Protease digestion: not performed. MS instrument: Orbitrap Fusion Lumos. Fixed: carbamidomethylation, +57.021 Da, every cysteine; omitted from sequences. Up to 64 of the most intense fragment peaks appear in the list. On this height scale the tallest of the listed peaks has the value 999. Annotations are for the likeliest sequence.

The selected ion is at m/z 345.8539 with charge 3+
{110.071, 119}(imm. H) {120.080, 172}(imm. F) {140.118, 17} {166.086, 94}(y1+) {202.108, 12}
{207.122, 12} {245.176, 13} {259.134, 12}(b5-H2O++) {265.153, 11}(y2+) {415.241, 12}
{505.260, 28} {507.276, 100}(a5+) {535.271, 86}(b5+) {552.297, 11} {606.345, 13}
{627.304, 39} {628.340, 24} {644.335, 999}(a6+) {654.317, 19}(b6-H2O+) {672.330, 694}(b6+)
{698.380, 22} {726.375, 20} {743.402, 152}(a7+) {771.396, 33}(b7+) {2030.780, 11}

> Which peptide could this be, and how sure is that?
{"HGRSPHVVF": "confident, 99%"}

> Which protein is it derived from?
Obscurin-like protein 1 (OBSL1, O75147, Homo sapiens), residues 598 to 606.